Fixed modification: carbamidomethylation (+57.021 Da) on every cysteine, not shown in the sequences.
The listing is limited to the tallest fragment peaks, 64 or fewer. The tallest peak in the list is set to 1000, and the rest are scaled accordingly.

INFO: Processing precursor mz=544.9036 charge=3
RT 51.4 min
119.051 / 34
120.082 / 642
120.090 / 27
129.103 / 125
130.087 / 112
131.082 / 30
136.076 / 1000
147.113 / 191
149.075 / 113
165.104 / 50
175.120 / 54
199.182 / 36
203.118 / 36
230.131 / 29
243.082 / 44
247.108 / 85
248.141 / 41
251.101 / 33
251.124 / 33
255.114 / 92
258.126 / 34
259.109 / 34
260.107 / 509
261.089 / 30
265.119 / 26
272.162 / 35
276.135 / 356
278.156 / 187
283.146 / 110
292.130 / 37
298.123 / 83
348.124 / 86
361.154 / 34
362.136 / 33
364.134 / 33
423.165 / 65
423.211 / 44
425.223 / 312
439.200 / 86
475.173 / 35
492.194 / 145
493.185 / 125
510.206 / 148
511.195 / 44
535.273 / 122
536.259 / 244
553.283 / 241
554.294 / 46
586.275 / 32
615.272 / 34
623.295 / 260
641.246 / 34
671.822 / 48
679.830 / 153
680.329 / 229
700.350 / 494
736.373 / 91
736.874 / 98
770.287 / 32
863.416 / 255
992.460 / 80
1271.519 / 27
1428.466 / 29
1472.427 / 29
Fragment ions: 147.113 y1 | 278.156 y2 | 425.223 y3 | 553.283 y4 | 700.350 y5 | 863.416 y6 | 992.460 y7 | 260.107 b2 | 510.206 b4 | 641.246 b5 | 770.287 b6 | 129.103 y1-H2O | 130.087 y1-NH3 | 535.273 y4-H2O | 536.259 y4-NH3 | 243.082 b2-NH3 | 492.194 b4-H2O | 248.141 internal FQ-CO | 251.101 internal YS | 276.135 internal FQ | 292.130 internal QY | 348.124 internal SME | 439.200 internal YFQ | 120.082 imm(F) | 136.076 imm(Y)
Match: MQYSMEYFQFMK [firm, 99%]
Modified residues: none | Calculated mass: 1631.6822 Da | Intensity explained: 69% | Protein: Ubiquitin carboxyl-terminal hydrolase 9X (USP9X, Q93008) | Location: 2003-2014 | Taxon: Homo sapiens | Neutral mass: 1631.689 Da | Order taken from the database: M1-Q2, Y3-S4

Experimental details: The sample analysed here came from Homo sapiens. Protease for the digest: trypsin. The fragments were produced by HCD.